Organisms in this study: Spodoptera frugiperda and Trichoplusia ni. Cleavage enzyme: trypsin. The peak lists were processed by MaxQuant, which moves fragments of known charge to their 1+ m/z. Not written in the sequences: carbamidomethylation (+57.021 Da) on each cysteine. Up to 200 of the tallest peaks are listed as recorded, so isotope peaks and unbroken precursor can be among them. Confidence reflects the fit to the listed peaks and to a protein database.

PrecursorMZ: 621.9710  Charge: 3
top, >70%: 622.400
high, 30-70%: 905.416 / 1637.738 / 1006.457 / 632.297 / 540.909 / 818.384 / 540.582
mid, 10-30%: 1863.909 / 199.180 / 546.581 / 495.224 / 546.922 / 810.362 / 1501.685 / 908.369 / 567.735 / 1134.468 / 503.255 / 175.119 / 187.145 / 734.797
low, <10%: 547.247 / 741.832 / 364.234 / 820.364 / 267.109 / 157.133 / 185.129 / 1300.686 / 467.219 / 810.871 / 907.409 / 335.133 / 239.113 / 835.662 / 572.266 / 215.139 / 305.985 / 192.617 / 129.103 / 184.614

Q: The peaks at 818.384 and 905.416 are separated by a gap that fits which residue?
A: The two peaks differ by 87.032; this matches serine (S), residue mass 87.032.

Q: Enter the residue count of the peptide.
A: Peptide length = 15 residues.

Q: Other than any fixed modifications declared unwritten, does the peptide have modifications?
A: Nope.

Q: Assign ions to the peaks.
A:
175.119 y1
503.255 y4
632.297 y5
818.384 y6
905.416 y7
1006.457 y8
572.266 y9++
1637.738 y13
546.581 y13+++
364.234 b3
495.224 y8-NH3++
741.832 y12-H2O++
810.362 y13-H2O++
199.180 a2
1863.909 p
239.113 internal-HT
267.109 internal-HE
810.871 y13-H2O++ 13C

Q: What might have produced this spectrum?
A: LLHEEVHTSWEEAQR 0.99